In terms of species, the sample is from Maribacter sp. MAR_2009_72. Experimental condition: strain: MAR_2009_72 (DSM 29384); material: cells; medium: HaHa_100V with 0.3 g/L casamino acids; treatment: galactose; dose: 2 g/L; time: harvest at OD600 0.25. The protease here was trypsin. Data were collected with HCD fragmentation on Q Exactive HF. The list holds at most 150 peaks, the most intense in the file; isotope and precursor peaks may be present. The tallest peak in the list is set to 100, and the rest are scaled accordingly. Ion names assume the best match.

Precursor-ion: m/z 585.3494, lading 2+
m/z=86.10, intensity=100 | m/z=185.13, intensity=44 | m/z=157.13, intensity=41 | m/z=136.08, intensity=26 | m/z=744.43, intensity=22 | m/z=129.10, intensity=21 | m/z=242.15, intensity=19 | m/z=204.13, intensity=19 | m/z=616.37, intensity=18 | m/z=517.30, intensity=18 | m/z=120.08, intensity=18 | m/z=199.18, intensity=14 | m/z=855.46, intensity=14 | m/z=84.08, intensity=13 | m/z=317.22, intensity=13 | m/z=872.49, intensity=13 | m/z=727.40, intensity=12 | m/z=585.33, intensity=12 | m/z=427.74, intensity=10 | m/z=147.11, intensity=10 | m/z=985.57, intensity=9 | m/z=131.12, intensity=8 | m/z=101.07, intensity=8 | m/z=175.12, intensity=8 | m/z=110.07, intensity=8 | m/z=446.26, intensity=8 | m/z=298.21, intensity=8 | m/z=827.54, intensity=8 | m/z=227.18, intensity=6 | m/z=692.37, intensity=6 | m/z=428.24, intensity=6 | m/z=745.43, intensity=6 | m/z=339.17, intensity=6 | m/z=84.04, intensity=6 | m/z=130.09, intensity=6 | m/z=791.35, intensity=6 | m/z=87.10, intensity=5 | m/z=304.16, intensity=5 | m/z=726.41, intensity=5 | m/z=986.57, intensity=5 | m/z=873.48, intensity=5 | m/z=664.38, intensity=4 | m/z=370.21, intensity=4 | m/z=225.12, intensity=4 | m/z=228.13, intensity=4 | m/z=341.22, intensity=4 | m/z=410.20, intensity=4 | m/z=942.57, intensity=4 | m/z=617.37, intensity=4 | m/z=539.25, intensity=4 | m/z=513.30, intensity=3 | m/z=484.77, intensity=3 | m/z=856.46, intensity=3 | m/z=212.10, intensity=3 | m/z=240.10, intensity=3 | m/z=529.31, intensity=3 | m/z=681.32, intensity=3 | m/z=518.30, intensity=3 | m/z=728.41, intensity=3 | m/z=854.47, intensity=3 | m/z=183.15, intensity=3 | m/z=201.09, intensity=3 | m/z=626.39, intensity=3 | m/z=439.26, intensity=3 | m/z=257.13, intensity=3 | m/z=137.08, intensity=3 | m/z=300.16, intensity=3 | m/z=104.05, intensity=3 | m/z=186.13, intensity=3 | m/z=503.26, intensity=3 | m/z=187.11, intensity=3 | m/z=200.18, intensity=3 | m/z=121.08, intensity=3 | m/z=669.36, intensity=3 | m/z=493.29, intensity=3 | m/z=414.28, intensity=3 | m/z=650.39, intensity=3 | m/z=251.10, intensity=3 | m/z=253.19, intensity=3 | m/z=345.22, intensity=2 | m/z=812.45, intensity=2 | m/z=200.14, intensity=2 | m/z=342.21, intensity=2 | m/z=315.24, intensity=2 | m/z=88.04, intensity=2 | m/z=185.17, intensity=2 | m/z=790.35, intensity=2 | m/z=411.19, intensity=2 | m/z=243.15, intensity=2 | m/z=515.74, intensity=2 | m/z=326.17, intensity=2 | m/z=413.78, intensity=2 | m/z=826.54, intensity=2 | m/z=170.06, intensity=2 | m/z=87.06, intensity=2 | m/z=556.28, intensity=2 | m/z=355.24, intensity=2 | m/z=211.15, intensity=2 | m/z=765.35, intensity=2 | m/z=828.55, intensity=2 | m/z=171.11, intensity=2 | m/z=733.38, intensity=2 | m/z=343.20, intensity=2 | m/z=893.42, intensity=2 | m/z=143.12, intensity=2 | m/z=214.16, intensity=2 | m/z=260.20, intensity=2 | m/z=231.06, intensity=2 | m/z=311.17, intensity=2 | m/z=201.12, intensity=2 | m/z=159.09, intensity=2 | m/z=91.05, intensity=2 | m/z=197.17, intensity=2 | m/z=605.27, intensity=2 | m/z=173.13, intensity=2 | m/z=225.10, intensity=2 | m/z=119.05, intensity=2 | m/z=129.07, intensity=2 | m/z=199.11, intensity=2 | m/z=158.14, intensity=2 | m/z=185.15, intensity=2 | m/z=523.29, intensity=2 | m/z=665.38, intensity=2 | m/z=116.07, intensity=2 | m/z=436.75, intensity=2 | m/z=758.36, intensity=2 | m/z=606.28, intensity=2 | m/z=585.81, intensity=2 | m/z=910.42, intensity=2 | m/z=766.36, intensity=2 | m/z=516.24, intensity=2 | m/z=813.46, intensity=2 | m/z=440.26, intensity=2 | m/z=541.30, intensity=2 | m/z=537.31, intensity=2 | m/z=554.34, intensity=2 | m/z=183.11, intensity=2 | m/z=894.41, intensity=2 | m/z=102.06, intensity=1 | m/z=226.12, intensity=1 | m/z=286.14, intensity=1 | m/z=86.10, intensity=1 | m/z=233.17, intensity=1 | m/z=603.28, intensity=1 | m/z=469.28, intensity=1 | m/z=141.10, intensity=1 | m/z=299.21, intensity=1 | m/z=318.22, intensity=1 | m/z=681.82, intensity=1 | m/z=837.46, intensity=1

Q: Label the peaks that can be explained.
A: 147.11: y1 +K | 204.13: y2 +G | 317.22: y3 +I | 446.26: y4 +E | 517.30: y5 +A | 616.37: y6 +V | 744.43: y7 +Q | 872.49: y8 +Q | 436.75: y8 2+ | 985.57: y9 +L | 493.29: y9 2+ | 185.13: b2 +AL | 298.21: b3 +L | 129.10: y1-H2O | 130.09: y1-NH3 | 187.11: y2-NH3 | 726.41: y7-H2O | 727.40: y7-NH3 | 854.47: y8-H2O | 855.46: y8-NH3 | 427.74: y8-H2O 2+ | 484.77: y9-NH3 2+ | 537.31: b5-NH3 | 157.13: a2 | 143.12: int. VA-CO | 171.11: int. VA | 199.18: int. LL-CO | 200.14: int. QV-CO | 201.09: int. AE | 214.16: int. LQ-CO | 227.18: int. LL | 228.13: int. QV | 242.15: int. LQ | 257.13: int. QQ | 300.16: int. VAE | 355.24: int. LLQ | 370.21: int. LQQ | 84.04: imm(E-H2O) | 84.08: imm(K-NH3) | 86.10: imm(L/I) | 101.07: imm(Q) | 102.06: imm(E) | 87.10: imm(L/I) iso1 | 158.14: a2 iso1 | 200.18: int. LL-CO iso1 | 243.15: int. LQ iso1 | 299.21: b3 iso1 | 318.22: y3 iso1 | 428.24: y8-H2O 2+ iso1 | 518.30: y5 iso1 | 617.37: y6 iso1 | 728.41: y7-NH3 iso1 | 745.43: y7 iso1 | 856.46: y8-NH3 iso1 | 873.48: y8 iso1 | 986.57: y9 iso1

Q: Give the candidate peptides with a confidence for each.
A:
1. ALLQQVAEIGK	very high

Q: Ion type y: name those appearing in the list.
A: y1, y2, y3, y4, y5, y6, y7, y8 and y9.

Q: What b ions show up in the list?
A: b2 and b3.